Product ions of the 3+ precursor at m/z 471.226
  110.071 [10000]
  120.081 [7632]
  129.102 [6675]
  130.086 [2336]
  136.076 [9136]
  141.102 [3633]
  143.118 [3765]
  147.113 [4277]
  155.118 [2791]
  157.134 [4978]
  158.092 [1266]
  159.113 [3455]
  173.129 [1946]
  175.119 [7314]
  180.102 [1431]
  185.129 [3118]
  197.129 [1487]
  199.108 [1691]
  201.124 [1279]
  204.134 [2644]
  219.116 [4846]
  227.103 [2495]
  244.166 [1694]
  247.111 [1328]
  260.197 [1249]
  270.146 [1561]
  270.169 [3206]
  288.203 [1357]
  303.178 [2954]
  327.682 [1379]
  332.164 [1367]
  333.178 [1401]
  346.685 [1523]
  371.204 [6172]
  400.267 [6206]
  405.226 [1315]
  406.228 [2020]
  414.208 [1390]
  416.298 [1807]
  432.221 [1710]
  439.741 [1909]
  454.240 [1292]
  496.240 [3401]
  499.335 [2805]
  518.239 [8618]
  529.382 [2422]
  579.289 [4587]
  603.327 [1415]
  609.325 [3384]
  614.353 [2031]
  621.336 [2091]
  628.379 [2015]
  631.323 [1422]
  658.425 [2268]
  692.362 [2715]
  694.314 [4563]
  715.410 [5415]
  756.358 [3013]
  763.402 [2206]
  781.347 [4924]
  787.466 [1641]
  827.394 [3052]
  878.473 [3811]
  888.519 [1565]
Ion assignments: 518.239 = b4 | 120.081 = b2-NH3^2 | 175.119 = y1 | 371.204 = b3 | 781.347 = y6 | 579.289 = y4 | 694.314 = y5 | 303.178 = y2 | 432.221 = y3 | 631.323 = b5 | 603.327 = a5 | 414.208 = y3-H2O | 454.240 = b4-CH4SO | 158.092 = y1-NH3
Best match: RVDM[Oxidation]ISDFEQR, probability 0.99
Molecular formula: C58H94N18O21S
Monoisotopic mass: 1410.6562 Da
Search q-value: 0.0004
From protein: Ribose-5-phosphate isomerase B (rpiB, A0A857DLZ3)
Order taken from the database: R1-D3
Likely co-fragmented peptide: M[Oxidation]VSSIYSEVPKR, charge 3, m/z 471.25; its peaks: 247.111 = b2 | 400.267 = y3 | 499.335 = y4 | 628.379 = y5 | 715.410 = y6 | 878.473 = y7

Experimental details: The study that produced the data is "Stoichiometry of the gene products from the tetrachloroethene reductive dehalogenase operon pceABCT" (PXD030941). Sample origin: Dehalobacter restrictus. Digest: trypsin. Fragment spectra were generated by HCD and measured on Orbitrap Exploris 480.